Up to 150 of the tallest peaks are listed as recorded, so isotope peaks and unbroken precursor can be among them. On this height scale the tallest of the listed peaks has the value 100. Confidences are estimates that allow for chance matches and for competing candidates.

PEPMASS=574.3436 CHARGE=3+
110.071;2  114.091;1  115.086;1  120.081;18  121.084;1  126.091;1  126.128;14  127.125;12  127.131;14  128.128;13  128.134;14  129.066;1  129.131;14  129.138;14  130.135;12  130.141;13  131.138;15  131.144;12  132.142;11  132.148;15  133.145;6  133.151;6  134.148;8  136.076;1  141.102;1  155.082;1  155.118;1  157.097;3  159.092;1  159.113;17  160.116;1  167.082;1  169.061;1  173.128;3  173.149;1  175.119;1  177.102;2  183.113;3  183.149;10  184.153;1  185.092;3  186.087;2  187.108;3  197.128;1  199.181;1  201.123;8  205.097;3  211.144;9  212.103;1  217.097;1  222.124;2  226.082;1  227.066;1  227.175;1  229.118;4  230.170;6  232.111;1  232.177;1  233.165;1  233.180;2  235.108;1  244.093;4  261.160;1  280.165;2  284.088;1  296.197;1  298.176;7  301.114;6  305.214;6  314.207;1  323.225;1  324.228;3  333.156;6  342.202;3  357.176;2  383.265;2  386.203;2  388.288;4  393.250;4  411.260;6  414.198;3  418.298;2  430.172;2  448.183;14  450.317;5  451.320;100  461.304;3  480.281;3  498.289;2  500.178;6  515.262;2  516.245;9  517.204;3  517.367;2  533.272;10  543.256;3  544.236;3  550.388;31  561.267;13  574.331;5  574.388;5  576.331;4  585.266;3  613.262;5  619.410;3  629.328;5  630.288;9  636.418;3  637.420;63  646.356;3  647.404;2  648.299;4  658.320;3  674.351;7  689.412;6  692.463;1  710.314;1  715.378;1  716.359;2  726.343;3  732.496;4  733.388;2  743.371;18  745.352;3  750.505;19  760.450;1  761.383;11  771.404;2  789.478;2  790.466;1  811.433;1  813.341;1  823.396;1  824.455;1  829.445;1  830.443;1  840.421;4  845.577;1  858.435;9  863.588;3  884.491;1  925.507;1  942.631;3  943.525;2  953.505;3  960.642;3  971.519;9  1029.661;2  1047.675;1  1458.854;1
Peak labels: 120.081: imm F, 121.084: imm F isotope, 126.128: tag reporter, 127.125: tag reporter, 127.131: tag reporter, 128.128: tag reporter, 128.134: tag reporter, 129.131: tag reporter, 129.138: tag reporter, 130.135: tag reporter, 130.141: tag reporter, 131.138: tag reporter, 131.144: tag reporter, 132.142: tag reporter, 132.148: tag reporter, 133.145: tag reporter, 133.151: tag reporter, 134.148: tag reporter, 157.097: internal SP-CO, 159.113: internal SV-CO, 160.116: internal SV-CO isotope, 167.082: internal SP-H2O, 173.128: internal IS-CO, 177.102: a2, 183.113: internal IS-H2O, 183.149: internal PL-CO, 184.153: internal PL-CO isotope, 185.092: internal SP, 186.087: internal GQ, 187.108: internal SV, 199.181: internal II-CO, 201.123: internal IS, 205.097: b2, 211.144: internal PL, 227.175: internal II, 229.118: internal DI, 244.093: internal QD, 280.165: internal ISP-H2O, 296.197: internal IIS-H2O, 298.176: internal ISP, 301.114: internal GQD, 305.214: tag ion, 314.207: internal IIS, 324.228: internal PLL, 333.156: b3, 342.202: internal DII, 357.176: internal QDI, 411.260: internal IISP, 414.198: internal GQDI, 430.172: b4-H2O, 448.183: b4, 451.320: y1, 533.272: a5, 543.256: b5-H2O, 544.236: b5-NH3, 550.388: y2, 561.267: b5, 619.410: y3-H2O, 637.420: y3, 646.356: a6, 674.351: b6, 732.496: y4-H2O, 733.388: a7, 743.371: b7-H2O, 750.505: y4, 761.383: b7, 830.443: a8, 840.421: b8-H2O, 845.577: y5-H2O, 858.435: b8, 863.588: y5, 942.631: y6-H2O, 943.525: a9, 953.505: b9-H2O, 960.642: y6, 971.519: b9, 1029.661: y7-H2O, 1047.675: y7
Suggested sequence: FGQDIISPLLSVK[TMTpro]
Probability correct: 99%
Intensity explained: 81% | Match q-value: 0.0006 | Protein: Sec1 family domain-containing protein 1 (Scfd1, Q62991) | Location: 46-58 | Protein's organism: Rattus norvegicus

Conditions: The sample is from Rattus norvegicus. Sample details: material: hippocampus; time: young adult (8 weeks old at start); tmt mix: ethanol gavage and water gavage rats; fraction: 12. The proteins were cleaved with trypsin. MS used: Q Exactive HF.